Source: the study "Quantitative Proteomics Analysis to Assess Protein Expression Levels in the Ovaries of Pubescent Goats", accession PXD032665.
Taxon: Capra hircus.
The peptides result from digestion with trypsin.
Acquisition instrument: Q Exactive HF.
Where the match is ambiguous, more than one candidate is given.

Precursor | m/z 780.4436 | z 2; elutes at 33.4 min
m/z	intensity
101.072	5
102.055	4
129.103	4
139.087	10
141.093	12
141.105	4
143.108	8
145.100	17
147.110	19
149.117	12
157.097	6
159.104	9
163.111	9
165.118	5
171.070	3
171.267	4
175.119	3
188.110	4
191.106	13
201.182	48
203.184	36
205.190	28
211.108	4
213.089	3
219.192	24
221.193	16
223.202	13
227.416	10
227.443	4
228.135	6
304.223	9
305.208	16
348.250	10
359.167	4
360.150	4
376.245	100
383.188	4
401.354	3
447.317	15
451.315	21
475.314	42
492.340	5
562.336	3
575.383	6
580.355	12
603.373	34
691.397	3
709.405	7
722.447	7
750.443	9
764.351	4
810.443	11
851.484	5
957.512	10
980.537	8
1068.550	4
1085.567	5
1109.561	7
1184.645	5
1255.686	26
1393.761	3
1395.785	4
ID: (itraq8)-AVQFTEEK(itraq8)
Probability: 0.99
Other contenders: none close
Mods: an iTRAQ 8-plex tag on the N-terminus and an iTRAQ 8-plex tag on K8
Elemental formula: C56[13C]14H114N16[15N]2O21
Explained intensity: 46%
Measured neutral mass: 1558.873 Da
Order not shown by the fragments: none
Ions assigned: 102.055 = imm(E), 305.208 = intact tag, 348.250 = a1, 376.245 = b1, 447.317 = a2, 451.315 = y1, 475.314 = b2, 575.383 = a3, 580.355 = y2, 603.373 = b3, 691.397 = y3-H2O, 709.405 = y3, 722.447 = a4, 750.443 = b4, 810.443 = y4, 851.484 = b5, 957.512 = y5, 980.537 = b6, 1068.550 = y6-NH3, 1085.567 = y6, 1109.561 = b7, 1184.645 = y7